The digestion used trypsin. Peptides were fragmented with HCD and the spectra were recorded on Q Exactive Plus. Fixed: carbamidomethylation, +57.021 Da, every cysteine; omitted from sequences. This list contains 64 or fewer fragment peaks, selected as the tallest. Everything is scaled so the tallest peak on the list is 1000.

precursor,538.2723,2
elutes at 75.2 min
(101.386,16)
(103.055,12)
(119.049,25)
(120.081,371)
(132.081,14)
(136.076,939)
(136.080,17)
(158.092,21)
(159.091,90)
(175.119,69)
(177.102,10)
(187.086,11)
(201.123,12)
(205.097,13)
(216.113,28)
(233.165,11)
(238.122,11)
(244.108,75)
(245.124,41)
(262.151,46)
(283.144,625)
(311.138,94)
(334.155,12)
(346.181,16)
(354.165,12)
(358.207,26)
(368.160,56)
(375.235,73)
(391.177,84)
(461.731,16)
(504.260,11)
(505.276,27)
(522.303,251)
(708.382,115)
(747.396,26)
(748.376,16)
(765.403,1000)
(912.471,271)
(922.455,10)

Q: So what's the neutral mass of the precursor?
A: First m/z − 1.00728, then × 2: 1074.530 Da.

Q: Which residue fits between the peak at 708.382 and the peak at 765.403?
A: The peaks are 57.021 apart, matching glycine (G) with residue mass 57.021.

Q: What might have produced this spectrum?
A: YFGWFLSR
Confidence in the match: 0.99

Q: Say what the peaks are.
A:
* 175.119 = y1
* 262.151 = y2
* 375.235 = y3
* 522.303 = y4
* 708.382 = y5
* 765.403 = y6
* 912.471 = y7
* 311.138 = b2
* 368.160 = b3
* 158.092 = y1-NH3
* 245.124 = y2-NH3
* 358.207 = y3-NH3
* 505.276 = y4-NH3
* 346.181 = y5-NH3^2
* 747.396 = y6-H2O
* 748.376 = y6-NH3
* 283.144 = a2
* 177.102 = internal FG-CO
* 201.123 = internal LS
* 205.097 = internal FG
* 216.113 = internal GW-CO
* 244.108 = internal GW
* 334.155 = internal WF
* 391.177 = internal FGW
* 504.260 = internal GWFL
* 120.081 = Imm-F
* 136.076 = Imm-Y
* 159.091 = Imm-W

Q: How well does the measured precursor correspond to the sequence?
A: m/z calculated: 538.2716. Resulting error: +1.3 ppm.

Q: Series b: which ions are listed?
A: b2 and b3.

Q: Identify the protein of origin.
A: 2',3'-cyclic-nucleotide 3'-phosphodiesterase (CNP, A0A4X1U7M1), residues 189 to 196 (not unique: other genes encoding it, 3).